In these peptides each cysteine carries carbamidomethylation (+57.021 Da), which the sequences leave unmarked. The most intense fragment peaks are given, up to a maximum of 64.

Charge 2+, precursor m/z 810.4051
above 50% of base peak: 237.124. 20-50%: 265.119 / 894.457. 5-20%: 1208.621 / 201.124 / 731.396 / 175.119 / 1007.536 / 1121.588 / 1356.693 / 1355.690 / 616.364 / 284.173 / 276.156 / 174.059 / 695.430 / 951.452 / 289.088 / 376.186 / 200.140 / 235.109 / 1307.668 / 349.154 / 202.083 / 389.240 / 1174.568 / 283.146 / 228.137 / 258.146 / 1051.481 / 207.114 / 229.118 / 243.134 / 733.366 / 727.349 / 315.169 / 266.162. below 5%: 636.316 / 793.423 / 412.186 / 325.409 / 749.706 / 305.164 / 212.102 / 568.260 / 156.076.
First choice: TYFSNIYDNILEK - high, 99%
Mods: none
Chemical formula: C75H110N16O24
Calculated monoisotopic mass: 1618.7879 Da
Mass error: +4.8 ppm
Cleavages seen: 9 of 12
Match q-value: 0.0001
Measured neutral mass: 1618.796 Da
Annotation:
200.140,internal NI-CO
202.083,internal SN
207.114,internal FS-CO
228.137,internal NI
235.109,internal FS
237.124,a2
243.134,internal LE
258.146,y2-H2O
265.119,b2
276.156,y2
315.169,internal SNI
349.154,internal FSN
389.240,y3
412.186,b3
616.364,y5
731.396,y6
894.457,y7
1007.536,y8
1121.588,y9
1208.621,y10
1355.690,y11
1356.693,y11 iso1

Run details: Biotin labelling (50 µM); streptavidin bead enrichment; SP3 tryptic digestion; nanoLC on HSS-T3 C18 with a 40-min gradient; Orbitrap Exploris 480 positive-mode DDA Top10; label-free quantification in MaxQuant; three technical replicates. Sample conditions: organism: Plasmodium falciparum; strain: NF54; extract: streptavidin pull-down of biotinylated proteins; method: nanoLC-MS/MS Orbitrap Exploris 480 DDA positive mode. The peptides result from digestion with trypsin. The technique used to fragment the peptides was HCD.